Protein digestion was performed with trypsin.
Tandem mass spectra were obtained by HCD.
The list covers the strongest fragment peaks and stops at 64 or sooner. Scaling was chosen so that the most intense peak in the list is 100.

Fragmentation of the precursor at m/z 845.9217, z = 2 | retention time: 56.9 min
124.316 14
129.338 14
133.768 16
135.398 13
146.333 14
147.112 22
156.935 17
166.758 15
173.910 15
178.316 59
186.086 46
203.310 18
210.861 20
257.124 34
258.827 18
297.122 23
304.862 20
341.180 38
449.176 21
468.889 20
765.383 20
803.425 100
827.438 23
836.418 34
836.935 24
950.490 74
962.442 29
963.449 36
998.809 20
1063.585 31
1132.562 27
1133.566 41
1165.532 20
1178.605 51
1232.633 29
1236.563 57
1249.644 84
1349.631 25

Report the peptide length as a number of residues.
Peptide length = 17 residues.

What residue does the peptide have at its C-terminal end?
Residue: lysine (K).

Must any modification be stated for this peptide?
No, nothing to report.

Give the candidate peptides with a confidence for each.
1) ANAGQADLFGNTDAVVK (confident)

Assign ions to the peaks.
y8 803.425; y12 1249.644; y9 950.490; y11 1178.605; b2 186.086; b3 257.124; y10 1063.585; y12-NH3 1232.633; b4-NH3 297.122; y1 147.112

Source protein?
Coatomer subunit alpha (RHTO0S_13e04566g, A0A061BGH0, Rhodotorula toruloides), residues 188 to 204 (not unique: other genes encoding it, 2).

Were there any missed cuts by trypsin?
Zero.

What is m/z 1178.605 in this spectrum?
The peak at m/z 1178.605 belongs to y11, i.e. the last 11 residues (DLFGNTDAVVK), charge 1+.

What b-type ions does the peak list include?
b2 and b3.